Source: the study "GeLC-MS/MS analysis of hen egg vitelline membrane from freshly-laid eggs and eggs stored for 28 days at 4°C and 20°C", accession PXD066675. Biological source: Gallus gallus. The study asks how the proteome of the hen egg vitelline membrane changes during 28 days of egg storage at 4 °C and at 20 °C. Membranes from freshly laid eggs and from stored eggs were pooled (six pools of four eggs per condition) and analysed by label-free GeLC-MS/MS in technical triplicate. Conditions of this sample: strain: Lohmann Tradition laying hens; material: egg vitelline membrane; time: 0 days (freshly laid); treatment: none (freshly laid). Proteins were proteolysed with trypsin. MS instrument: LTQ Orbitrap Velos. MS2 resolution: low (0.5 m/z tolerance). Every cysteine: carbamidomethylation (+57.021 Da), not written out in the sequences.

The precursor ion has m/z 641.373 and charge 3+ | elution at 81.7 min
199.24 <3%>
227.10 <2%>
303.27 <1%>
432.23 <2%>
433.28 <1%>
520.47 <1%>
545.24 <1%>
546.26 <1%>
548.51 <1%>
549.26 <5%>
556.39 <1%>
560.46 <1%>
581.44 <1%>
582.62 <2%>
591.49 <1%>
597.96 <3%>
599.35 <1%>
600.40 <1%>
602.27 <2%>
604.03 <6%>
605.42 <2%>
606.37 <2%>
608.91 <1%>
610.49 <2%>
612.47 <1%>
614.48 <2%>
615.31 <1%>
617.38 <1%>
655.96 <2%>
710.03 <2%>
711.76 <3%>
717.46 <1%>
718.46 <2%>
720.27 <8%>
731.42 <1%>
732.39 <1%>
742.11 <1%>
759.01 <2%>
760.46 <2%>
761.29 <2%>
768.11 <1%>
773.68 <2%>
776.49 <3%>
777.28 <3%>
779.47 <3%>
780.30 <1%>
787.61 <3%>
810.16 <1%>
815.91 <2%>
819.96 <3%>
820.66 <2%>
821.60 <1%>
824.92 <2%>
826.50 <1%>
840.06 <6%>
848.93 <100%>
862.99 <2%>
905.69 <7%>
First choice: IIGSIQTLGPSNLPLDKR
Match probability: 0.99
Modified residues: none
Elemental formula: C85H148N24O26
Monoisotopic mass: 1921.0997 Da
Cleavages seen: 5 of 17
Source protein: Angiotensin-converting enzyme (ACE, Q10751)
Location: 108-125
Taxon: Gallus gallus
Neutral mass: 1921.097 Da
Order not shown by the fragments: Q6-T7, L8-R18
Labelled peaks:
199.24 <3%> [a(2)]
227.10 <2%> [b(2)]
303.27 <1%> [unassigned]
432.23 <2%> [unassigned]
433.28 <1%> [unassigned]
520.47 <1%> [unassigned]
545.24 <1%> [unassigned]
546.26 <1%> [unassigned]
548.51 <1%> [unassigned]
549.26 <5%> [unassigned]
556.39 <1%> [unassigned]
560.46 <1%> [unassigned]
581.44 <1%> [unassigned]
582.62 <2%> [unassigned]
591.49 <1%> [unassigned]
597.96 <3%> [unassigned]
599.35 <1%> [unassigned]
600.40 <1%> [unassigned]
602.27 <2%> [unassigned]
604.03 <6%> [unassigned]
605.42 <2%> [y(11)^2]
606.37 <2%> [unassigned]
608.91 <1%> [unassigned]
610.49 <2%> [unassigned]
612.47 <1%> [unassigned]
614.48 <2%> [unassigned]
615.31 <1%> [unassigned]
617.38 <1%> [unassigned]
655.96 <2%> [unassigned]
710.03 <2%> [unassigned]
711.76 <3%> [unassigned]
717.46 <1%> [unassigned]
718.46 <2%> [unassigned]
720.27 <8%> [y(13)^2]
731.42 <1%> [unassigned]
732.39 <1%> [unassigned]
742.11 <1%> [unassigned]
759.01 <2%> [unassigned]
760.46 <2%> [unassigned]
761.29 <2%> [unassigned]
768.11 <1%> [unassigned]
773.68 <2%> [unassigned]
776.49 <3%> [y(14)^2]
777.28 <3%> [unassigned]
779.47 <3%> [unassigned]
780.30 <1%> [unassigned]
787.61 <3%> [unassigned]
810.16 <1%> [unassigned]
815.91 <2%> [unassigned]
819.96 <3%> [y(15)^2]
820.66 <2%> [unassigned]
821.60 <1%> [unassigned]
824.92 <2%> [unassigned]
826.50 <1%> [unassigned]
840.06 <6%> [unassigned]
848.93 <100%> [y(16)^2]
862.99 <2%> [unassigned]
905.69 <7%> [unassigned]